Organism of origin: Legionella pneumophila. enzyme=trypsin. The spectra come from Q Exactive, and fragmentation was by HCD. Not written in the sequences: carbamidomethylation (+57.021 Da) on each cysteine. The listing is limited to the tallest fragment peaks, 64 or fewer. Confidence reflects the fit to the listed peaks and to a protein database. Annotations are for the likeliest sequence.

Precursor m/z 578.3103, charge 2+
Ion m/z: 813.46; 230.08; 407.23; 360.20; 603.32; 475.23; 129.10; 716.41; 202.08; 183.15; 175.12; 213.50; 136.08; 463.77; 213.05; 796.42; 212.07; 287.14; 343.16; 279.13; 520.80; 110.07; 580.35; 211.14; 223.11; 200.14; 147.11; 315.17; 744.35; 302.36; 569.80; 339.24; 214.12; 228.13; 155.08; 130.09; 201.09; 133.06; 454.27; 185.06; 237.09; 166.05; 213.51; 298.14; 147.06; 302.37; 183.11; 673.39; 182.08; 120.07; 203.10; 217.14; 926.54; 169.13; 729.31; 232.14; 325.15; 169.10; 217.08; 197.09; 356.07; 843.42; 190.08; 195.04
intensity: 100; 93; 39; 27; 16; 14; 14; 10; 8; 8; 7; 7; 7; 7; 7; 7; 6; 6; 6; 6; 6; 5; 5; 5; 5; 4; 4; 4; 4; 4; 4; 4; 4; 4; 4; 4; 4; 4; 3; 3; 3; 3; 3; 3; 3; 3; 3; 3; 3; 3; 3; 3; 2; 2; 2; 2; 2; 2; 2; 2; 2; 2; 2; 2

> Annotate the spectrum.
175.12 (y(1)), 232.14 (y(2)), 360.20 (y(3)), 475.23 (y(4)), 603.32 (y(5)), 716.41 (y(6)), 813.46 (y(7)), 407.23 (y(7)++), 926.54 (y(8)), 463.77 (y(8)++), 520.80 (y(9)++), 230.08 (b(2)), 343.16 (b(3)), 796.42 (b(7)), 212.07 (b(2)-H2O), 213.05 (b(2)-NH3), 325.15 (b(3)-H2O), 202.08 (a(2)), 315.17 (a(3)), 569.80 (p-NH3++), 183.15 (internal LP-CO), 200.14 (internal NL-CO), 211.14 (internal LP), 228.13 (internal NL), 339.24 (internal PLK), 454.27 (internal PLKD)

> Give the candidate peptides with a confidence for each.
- DNLPLKDQGR [99%]

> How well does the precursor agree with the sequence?
With a calculated m/z of 578.3095, the error comes to +1.4 ppm.

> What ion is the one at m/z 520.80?
At m/z 520.80: y(9)++, corresponding to the last 9 residues (NLPLKDQGR), charge 2+.